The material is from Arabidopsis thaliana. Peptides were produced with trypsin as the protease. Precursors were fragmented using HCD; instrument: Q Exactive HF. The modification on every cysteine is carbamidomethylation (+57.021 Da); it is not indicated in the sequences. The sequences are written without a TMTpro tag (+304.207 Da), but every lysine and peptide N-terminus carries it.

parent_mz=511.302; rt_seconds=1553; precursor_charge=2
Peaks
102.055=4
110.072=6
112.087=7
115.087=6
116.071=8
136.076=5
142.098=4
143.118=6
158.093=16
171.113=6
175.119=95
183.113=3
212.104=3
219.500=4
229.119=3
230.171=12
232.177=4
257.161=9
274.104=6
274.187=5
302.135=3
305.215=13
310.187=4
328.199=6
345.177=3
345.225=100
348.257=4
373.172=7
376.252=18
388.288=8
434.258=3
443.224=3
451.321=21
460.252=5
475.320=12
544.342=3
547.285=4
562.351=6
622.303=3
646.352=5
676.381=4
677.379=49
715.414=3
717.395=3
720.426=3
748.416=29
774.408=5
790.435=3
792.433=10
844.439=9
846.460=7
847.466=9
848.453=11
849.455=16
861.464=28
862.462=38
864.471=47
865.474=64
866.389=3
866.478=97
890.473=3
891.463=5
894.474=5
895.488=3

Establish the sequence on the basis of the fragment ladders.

The precursor at m/z 511.302 with charge 2+ has a neutral mass of 1020.589 Da.

Reading the y ions from the C-terminus, with water plus a proton (19.018) as the start:
y1 175.119: +156.101 = R
y2 274.187: +99.068 = V
y3 345.225: +71.038 = A
y4 460.252: +115.027 = D
y5 547.285: +87.033 = S
y6 646.352: +99.067 = V
Gap from the last y ion to MH+: 375.24 = A with the terminal +304.21

b ions in order from the N-terminus, measured from a proton (1.007):
b1 376.252: +375.245 = A with the terminal +304.21
b2 475.320: +99.068 = V
b3 562.351: +87.031 = S
b4 677.379: +115.028 = D
b5 748.416: +71.037 = A
The gap from the last b ion to the whole peptide (MH+, less water) is 255.17, which corresponds to possibly R + V (order not shown)

The spectrum matches AVSDAVR, whose calculated mass is 1020.589 Da.

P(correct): 99%
Fragment annotation:
112.087 → imm(R-NH3)
143.118 → int(AV-CO)
158.093 → y1-NH3
171.113 → int(AV)
175.119 → y1
257.161 → y2-NH3
274.104 → int(SDA)
274.187 → y2
302.135 → int(VSD)
305.215 → intact tag
328.199 → y3-NH3
345.225 → y3
348.257 → a1
373.172 → int(VSDA)
376.252 → b1
443.224 → y4-NH3
460.252 → y4
475.320 → b2
544.342 → b3-H2O
547.285 → y5
562.351 → b3
646.352 → y6
677.379 → b4
720.426 → a5
748.416 → b5